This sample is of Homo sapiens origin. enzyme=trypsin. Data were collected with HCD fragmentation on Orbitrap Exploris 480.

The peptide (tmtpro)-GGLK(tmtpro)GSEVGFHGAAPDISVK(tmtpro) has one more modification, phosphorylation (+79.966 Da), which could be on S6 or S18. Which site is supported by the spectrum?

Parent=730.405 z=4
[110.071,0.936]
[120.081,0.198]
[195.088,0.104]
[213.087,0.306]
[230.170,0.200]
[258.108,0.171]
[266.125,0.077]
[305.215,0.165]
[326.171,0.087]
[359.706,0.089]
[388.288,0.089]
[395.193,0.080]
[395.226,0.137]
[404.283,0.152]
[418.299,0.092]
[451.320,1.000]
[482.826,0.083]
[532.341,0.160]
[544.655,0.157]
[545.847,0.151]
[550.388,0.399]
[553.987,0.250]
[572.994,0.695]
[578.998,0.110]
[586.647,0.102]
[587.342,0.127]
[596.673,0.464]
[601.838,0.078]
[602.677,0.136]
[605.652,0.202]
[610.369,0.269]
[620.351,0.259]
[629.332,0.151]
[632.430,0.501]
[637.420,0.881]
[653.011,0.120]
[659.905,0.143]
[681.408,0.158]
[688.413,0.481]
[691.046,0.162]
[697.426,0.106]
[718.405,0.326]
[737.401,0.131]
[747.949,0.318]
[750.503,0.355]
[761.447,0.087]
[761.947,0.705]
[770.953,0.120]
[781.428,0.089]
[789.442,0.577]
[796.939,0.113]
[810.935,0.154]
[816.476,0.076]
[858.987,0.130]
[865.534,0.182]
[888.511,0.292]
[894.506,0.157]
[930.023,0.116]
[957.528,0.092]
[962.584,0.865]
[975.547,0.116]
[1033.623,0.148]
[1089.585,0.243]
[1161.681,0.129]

Looking at y3+ at 637.420, y4+ at 750.503 and y6+ at 962.584, the match is with S6, not with S18. site: S6 | peptide: (tmtpro)-GGLK(tmtpro)GS(ph)EVGFHGAAPDISVK(tmtpro).

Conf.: almost certain
Annotated peaks: y1+ = 451.320, y2+ = 550.388, y3+ = 637.420, y4+ = 750.503, y5+ = 865.534, y6+ = 962.584, y7+ = 1033.623, y9+ = 1161.681, b3+ = 532.341, b4++ = 482.826, b9++ = 737.401, b10++ = 810.935, b11+++ = 586.647, b12+++ = 605.652, b13+++ = 629.332, b14+++ = 653.011, b6-H3PO4++ = 545.847, b7-H3PO4++ = 610.369, b8-H3PO4++ = 659.905, b9-H3PO4++ = 688.413, b10-H3PO4++ = 761.947, b12-H3PO4++ = 858.987, b13-H3PO4++ = 894.506, b14-H3PO4++ = 930.023, HG internal = 195.088, PD internal = 213.087, HGA internal = 266.125, PDI internal = 326.171, imm(H) = 110.071, imm(F) = 120.081, tag ion = 305.215